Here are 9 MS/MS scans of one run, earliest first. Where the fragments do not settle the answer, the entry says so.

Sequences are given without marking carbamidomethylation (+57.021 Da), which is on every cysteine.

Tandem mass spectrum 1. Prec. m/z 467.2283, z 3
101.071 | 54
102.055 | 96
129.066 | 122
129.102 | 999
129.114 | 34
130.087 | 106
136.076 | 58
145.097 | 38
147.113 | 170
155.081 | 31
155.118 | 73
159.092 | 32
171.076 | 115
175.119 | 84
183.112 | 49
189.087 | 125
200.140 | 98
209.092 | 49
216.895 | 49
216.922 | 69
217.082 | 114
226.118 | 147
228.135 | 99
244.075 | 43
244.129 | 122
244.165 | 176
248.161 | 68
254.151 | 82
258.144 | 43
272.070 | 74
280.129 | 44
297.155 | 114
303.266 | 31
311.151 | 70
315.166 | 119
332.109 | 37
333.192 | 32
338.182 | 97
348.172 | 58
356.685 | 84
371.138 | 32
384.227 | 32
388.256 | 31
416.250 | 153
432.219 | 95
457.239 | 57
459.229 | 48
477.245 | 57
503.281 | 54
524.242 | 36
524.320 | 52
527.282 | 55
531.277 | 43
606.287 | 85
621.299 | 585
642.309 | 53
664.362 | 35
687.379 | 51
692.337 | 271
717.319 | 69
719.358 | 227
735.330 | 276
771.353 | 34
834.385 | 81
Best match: KAEGAATEE[Dehydrated]EGTPK 20%; alternatively KAEGAATE[Dehydrated]EEGTPK 10%
The peaks do not settle the modification site.
Observed mass: 1398.663 Da
Fragment ions (top candidate):
y1: 147.11
y2: 244.17
y5: 531.28
y6: 642.31
y7: 771.35
b2: 200.14
b5: 457.24
b7++: 315.17
y1-H2O: 129.10
y1-NH3: 130.09
y4-H2O: 384.23
b2-NH3: 183.11
Imm-E: 102.06

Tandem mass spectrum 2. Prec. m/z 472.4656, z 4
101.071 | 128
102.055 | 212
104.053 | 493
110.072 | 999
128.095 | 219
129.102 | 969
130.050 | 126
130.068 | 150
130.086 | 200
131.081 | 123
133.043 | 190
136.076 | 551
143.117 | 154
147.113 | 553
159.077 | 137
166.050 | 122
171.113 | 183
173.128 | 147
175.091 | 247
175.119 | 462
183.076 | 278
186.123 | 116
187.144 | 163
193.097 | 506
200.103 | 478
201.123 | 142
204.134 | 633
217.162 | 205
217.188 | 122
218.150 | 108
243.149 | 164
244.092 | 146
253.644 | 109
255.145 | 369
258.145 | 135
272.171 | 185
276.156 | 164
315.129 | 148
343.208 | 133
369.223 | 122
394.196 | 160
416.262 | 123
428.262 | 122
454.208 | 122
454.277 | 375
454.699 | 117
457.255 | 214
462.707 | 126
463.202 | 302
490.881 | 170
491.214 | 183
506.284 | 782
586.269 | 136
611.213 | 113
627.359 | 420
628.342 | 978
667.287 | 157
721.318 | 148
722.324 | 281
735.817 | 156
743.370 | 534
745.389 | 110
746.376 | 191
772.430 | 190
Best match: unassigned
Observed mass: 1885.833 Da

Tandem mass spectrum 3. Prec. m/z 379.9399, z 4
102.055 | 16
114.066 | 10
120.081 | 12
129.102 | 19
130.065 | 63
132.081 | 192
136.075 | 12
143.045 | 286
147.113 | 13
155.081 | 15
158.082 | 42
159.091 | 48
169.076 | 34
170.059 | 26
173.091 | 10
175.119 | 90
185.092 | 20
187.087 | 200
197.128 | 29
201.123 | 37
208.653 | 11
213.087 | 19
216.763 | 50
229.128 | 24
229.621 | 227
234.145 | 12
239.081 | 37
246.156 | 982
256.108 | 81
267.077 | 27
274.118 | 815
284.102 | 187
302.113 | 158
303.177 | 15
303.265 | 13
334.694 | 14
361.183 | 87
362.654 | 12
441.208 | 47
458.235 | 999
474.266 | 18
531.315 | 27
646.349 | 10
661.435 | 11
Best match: ELEAENYHDIKR 20%; alternatively TVWARCPN[Deamidated]GDLAR 15%
Observed mass: 1515.730 Da
Fragment ions (top candidate):
y1: 175.12
y3++: 208.65
y4: 531.32
y5++: 334.69
a1: 102.06
Imm-Y: 136.08

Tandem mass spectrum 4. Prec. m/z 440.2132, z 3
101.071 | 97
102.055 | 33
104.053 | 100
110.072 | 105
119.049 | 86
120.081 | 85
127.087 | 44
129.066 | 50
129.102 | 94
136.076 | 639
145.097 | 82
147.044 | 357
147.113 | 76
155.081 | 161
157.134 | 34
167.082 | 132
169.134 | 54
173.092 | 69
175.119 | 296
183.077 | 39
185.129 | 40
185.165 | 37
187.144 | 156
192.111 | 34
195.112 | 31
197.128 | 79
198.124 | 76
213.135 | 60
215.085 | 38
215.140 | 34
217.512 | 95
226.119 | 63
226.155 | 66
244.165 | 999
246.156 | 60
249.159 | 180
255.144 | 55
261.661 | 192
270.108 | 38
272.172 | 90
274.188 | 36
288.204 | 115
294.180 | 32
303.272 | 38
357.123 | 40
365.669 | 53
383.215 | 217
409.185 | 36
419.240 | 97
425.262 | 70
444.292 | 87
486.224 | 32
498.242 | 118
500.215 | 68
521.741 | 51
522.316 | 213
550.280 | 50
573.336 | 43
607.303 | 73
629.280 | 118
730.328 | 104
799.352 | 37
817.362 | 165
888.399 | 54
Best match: unidentified
Observed mass: 1317.618 Da

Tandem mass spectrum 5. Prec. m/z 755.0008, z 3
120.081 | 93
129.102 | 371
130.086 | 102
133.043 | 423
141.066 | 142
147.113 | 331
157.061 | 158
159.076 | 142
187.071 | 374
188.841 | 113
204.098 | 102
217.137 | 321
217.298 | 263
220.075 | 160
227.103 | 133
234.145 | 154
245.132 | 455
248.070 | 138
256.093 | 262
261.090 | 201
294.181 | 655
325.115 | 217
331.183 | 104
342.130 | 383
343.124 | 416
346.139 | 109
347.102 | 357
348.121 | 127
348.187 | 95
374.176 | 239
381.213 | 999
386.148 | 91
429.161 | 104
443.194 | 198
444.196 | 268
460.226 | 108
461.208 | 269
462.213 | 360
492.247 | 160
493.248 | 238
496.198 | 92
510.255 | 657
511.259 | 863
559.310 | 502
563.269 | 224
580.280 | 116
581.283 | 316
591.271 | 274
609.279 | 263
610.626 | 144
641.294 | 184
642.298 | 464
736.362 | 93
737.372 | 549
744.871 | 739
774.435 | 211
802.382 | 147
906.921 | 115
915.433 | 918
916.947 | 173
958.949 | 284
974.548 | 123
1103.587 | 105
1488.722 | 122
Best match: AN[Deamidated]CSPEDPCQETVSKPEVSK 95%
Observed mass: 2261.981 Da | Residues the ladder does not order: A1-N2, P5-E6, P8-Q10, T12-V13, S14-K15, P16-V18
Fragment ions:
y1: 147.11
y2: 234.15
y5: 559.31
y7: 774.44
y9: 974.55
y10: 1103.59
y13: 1488.72
y13++: 744.87
y14++: 802.38
y16++: 915.43
y17++: 958.95
b2: 187.07
b3: 347.10
y1-H2O: 129.10
y1-NH3: 130.09
y13-NH3++: 736.36
y16-NH3++: 906.92
a2: 159.08
internal-PED: 342.13
internal-PCQ: 386.15
internal-SPED: 429.16
Imm-C(cam): 133.04

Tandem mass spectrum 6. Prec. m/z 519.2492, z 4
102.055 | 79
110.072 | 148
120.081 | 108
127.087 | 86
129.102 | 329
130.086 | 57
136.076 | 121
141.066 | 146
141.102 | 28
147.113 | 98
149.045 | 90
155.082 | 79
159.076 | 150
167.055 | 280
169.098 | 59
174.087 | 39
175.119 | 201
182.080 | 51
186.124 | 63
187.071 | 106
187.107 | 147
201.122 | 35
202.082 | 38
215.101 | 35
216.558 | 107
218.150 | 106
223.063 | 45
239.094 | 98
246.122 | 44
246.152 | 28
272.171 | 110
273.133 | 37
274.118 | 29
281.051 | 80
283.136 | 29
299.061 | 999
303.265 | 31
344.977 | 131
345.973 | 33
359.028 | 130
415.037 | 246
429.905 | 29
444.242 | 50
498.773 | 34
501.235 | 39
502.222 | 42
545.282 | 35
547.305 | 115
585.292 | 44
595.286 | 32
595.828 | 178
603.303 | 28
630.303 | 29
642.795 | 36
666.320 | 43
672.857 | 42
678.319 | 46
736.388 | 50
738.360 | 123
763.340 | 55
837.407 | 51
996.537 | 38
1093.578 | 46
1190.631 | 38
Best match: GEAGKFEAN[Deamidated]GSHTEITPEAK 90%
Observed mass: 2072.968 Da | Residues the ladder does not order: G1-E2, A3-E7, G10-I15, P17-E18
Fragment ions:
y1: 147.11
y2: 218.15
y4: 444.24
y5: 545.28
y11++: 585.29
y12++: 642.80
y13++: 678.32
b2: 187.07
y1-H2O: 129.10
y1-NH3: 130.09
y2-NH3: 201.12
a2: 159.08
Imm-E: 102.06
Imm-H: 110.07
Imm-F: 120.08

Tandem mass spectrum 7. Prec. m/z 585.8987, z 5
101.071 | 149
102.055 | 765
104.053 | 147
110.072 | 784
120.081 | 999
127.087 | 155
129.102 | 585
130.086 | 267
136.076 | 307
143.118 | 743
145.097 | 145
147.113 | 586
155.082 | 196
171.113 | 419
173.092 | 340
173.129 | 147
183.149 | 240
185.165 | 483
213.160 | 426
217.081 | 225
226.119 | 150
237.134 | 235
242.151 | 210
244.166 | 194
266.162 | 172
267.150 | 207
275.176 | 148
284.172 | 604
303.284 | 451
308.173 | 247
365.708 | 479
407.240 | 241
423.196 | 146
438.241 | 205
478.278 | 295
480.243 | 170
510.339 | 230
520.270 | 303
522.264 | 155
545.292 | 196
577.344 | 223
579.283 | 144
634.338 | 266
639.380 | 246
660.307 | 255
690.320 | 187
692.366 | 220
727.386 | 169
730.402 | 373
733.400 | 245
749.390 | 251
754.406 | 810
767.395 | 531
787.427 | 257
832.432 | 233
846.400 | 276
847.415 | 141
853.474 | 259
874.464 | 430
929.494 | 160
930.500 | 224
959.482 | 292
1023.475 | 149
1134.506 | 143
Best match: AVVHAVDGTAEN[Deamidated]GIHPLSSSEVDELIHK 90%
Observed mass: 2924.457 Da | Residues the ladder does not order: A1-V2, V3-H4, T9-H15, P16-E21
Fragment ions:
y1: 147.11
y2: 284.17
y4: 510.34
y5: 639.38
y6: 754.41
y7: 853.47
y13++: 727.39
b2: 171.11
b4: 407.24
b5: 478.28
b6: 577.34
b7: 692.37
b8: 749.39
y1-H2O: 129.10
y1-NH3: 130.09
y2-H2O: 266.16
y2-NH3: 267.15
b9-H2O: 832.43
a2: 143.12
internal-VHA: 308.17
internal-HAVD: 423.20
Imm-E: 102.06
Imm-H: 110.07

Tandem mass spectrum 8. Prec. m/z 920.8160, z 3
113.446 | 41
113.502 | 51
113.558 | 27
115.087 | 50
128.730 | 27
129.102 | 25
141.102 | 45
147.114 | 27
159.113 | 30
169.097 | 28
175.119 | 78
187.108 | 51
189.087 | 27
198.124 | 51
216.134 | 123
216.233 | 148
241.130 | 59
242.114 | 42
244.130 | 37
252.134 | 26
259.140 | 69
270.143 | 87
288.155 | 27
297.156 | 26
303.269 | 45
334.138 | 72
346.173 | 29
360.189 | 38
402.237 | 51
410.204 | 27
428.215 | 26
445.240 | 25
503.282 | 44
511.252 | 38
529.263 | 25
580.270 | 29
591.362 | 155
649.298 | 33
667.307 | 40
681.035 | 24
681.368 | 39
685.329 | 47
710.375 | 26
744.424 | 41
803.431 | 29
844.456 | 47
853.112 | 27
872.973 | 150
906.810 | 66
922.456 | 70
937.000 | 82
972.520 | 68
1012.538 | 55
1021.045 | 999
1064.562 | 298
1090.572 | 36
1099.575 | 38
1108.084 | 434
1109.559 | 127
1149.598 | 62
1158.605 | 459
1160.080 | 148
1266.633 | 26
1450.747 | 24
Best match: VSTR[Deamidated]TSSPAQGAEASVSALRPDLGFVR 90%
Observed mass: 2759.426 Da | Residues the ladder does not order: V1-S2, A12-E13, A14-D22, L23-V26
Fragment ions:
y1: 175.12
y5: 591.36
y14++: 744.42
y16++: 844.46
y17++: 872.97
y18++: 937.00
y19++: 972.52
y20++: 1021.05
y21++: 1064.56
y22++: 1108.08
y23++: 1158.61
b2: 187.11
b3: 288.16
b4: 445.24
y20-NH3++: 1012.54
y22-NH3++: 1099.58
y23-H2O++: 1149.60
b2-H2O: 169.10
b3-H2O: 270.14
b4-NH3: 428.22
b5-NH3: 529.26
a2: 159.11
internal-ST: 189.09
internal-TR[Deamidated]-H2O: 241.13
internal-TR[Deamidated]: 259.14
internal-PAQ: 297.16
internal-STR[Deamidated]: 346.17
internal-TR[Deamidated]T: 360.19

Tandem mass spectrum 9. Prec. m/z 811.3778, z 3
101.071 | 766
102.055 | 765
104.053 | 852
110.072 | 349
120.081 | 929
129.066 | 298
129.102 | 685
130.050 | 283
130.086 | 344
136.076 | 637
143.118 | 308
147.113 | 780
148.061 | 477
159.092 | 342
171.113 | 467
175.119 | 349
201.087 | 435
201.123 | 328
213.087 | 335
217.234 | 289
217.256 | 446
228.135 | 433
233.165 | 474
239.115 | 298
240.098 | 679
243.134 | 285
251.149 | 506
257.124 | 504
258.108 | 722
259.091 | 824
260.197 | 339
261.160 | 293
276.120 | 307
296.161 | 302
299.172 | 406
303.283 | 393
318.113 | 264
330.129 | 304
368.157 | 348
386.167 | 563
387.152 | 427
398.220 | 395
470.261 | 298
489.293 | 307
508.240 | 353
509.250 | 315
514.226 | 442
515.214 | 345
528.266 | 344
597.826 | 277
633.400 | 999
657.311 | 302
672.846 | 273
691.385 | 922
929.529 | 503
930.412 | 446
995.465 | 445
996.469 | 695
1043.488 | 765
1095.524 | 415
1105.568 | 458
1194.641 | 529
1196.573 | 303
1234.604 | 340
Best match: VAEDLESEGLMAEEVQAVQQQE 90%
Observed mass: 2431.112 Da | Residues the ladder does not order: V1-A2, E3-L5, S7-G9, M11-Q20
Fragment ions:
y1: 148.06
y2: 276.12
b2: 171.11
b5: 528.27
b6: 657.31
b9: 930.41
b10: 1043.49
y1-H2O: 130.05
y2-H2O: 258.11
y2-NH3: 259.09
y3-H2O: 386.17
y3-NH3: 387.15
y4-H2O: 514.23
y4-NH3: 515.21
a2: 143.12
internal-VQA: 299.17
internal-AEE: 330.13
Imm-Q: 101.07
Imm-E: 102.06
Imm-M: 104.05

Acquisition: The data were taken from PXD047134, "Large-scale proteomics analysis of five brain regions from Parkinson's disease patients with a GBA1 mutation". Sample origin: Homo sapiens. Sample conditions: material: brain tissue; clinical group: control. The protein sample was treated with trypsin for digestion. The measurements used Q Exactive HF as the mass spectrometer and HCD for fragmentation.